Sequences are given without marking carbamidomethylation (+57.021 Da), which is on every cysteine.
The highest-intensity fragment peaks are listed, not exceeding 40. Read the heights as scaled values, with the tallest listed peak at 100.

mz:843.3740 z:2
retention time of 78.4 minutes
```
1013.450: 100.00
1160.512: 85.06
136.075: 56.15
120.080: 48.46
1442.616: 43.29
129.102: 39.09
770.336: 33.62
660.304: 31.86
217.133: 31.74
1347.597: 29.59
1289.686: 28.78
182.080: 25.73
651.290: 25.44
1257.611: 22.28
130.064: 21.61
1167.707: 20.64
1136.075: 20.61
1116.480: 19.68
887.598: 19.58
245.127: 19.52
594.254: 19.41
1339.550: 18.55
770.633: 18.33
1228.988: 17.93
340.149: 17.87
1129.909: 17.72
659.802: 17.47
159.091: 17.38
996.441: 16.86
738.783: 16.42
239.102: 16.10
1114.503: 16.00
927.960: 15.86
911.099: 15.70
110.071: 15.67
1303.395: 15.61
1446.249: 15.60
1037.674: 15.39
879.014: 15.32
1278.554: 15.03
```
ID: FPYADGPHQFWTGY, 99%
Molecular formula: C83H100N18O21; Bond coverage: 8 of 13; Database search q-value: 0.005; Protein match: Lysosomal alpha-mannosidase (MAN2B1, O00754); Position in protein: 378-391; Order taken from the database: F1-P2, A4-D5, G6-Q9
Marked peaks:
1013.450  b9
1160.512  b10
136.075  immonium Y
120.080  immonium F
217.133  a2
182.080  y1
245.127  b2
594.254  b5
340.149  y3
159.091  immonium W
239.102  y2
110.071  immonium H
1278.554  y11

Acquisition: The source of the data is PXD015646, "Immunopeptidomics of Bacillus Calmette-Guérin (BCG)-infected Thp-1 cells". Sample details: organism: Homo sapiens infected with Mycobacterium bovis BCG; strain: THP-1; material: macrophage-like cells (PMA-differentiated); treatment: infection with BCG-GFP; extract: HLA class I-bound peptides (W6/32 immunoprecipitation); fraction: pooled even HPLC fractions. No enzymatic digestion preceded the measurement of these peptides. Which instrument? Orbitrap Fusion Lumos.